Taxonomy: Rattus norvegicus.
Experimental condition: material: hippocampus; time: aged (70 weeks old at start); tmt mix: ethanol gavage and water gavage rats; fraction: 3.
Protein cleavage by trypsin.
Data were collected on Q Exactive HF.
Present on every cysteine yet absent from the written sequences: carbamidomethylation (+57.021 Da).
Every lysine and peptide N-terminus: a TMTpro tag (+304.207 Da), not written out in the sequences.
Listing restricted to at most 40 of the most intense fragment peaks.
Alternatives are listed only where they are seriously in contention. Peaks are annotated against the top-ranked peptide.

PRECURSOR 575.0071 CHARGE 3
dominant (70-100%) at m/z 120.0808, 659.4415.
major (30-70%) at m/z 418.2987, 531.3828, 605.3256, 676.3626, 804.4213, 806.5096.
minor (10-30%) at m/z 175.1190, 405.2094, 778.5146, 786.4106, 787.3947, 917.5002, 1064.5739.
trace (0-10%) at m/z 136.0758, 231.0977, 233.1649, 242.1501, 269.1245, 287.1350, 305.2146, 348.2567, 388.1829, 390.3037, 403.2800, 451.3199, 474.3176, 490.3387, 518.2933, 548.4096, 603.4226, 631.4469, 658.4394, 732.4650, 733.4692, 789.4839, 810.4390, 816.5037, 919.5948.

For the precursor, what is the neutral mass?
Multiplying (m/z − 1.00728) by 3 gives a neutral mass of 1721.999 Da.

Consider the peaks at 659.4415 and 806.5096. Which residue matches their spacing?
The match is phenylalanine (F): gap 147.0681, residue mass 147.0684.

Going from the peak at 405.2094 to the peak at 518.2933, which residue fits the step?
A difference of 113.0839 is observed; it matches leucine or isoleucine (L/I), residue mass 113.0841.

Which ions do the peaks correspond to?
120.0808 is imm. F, 175.1190 is y1, 231.0977 is int TE, 242.1501 is int IQ, 287.1350 is y2-NH3, 305.2146 is tag ion, 388.1829 is y3-NH3, 390.3037 is a1, 405.2094 is y3, 418.2987 is b1, 518.2933 is y4, 531.3828 is b2, 605.3256 is y5, 631.4469 is a3, 659.4415 is b3, 676.3626 is y6, 778.5146 is a4, 786.4106 is y7-H2O, 787.3947 is y7-NH3, 789.4839 is b4-NH3, 804.4213 is y7, 806.5096 is b4, 917.5002 is y8, 919.5948 is b5, 1064.5739 is y9

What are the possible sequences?
- LIQFLQASITER, 99%